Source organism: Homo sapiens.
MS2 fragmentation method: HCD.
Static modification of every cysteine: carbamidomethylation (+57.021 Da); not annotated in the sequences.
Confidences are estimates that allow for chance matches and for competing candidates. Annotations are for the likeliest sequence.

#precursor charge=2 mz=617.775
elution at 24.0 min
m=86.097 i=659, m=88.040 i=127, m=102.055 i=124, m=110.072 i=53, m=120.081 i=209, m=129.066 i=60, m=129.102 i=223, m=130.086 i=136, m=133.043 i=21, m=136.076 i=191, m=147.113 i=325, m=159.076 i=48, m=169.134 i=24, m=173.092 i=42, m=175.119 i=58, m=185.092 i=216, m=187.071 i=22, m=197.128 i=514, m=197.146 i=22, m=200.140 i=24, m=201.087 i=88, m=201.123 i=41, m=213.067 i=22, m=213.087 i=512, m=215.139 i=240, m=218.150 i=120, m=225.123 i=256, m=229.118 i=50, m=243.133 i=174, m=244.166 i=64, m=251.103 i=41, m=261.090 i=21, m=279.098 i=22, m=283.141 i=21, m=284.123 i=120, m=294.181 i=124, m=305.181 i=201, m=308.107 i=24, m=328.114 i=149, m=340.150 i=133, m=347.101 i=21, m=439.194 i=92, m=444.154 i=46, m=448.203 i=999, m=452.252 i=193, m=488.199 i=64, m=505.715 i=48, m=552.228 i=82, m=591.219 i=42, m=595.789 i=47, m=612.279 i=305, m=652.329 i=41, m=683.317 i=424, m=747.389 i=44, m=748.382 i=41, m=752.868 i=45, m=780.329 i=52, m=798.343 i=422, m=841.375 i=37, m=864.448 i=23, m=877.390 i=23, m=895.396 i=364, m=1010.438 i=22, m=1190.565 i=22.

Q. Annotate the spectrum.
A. 86.097 = imm L/I, 88.040 = imm D, 120.081 = imm F, 129.102 = y1-H2O, 130.086 = y1-NH3, 133.043 = imm C(cam), 147.113 = y1, 159.076 = int. SA, 185.092 = int. DP-CO, 187.071 = int. DA, 197.128 = a2, 200.140 = y2-H2O, 201.123 = y2-NH3, 213.087 = int. DP, 218.150 = y2, 225.123 = b2, 229.118 = int. ID, 284.123 = int. PDA, 305.181 = y3, 308.107 = int. CF, 328.114 = int. DPD, 340.150 = b3, 347.101 = int. DAC, 439.194 = y8-H2O²⁺, 444.154 = int. PDAC, 448.203 = y8²⁺, 452.252 = y4, 505.715 = y9²⁺, 552.228 = b5, 591.219 = int. PDACF, 612.279 = y5, 683.317 = y6, 780.329 = y7-H2O, 798.343 = y7, 877.390 = y8-H2O, 895.396 = y8

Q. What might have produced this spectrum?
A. [Gln->pyro-Glu]-QIDPDACFSAK
Probability correct: 0.99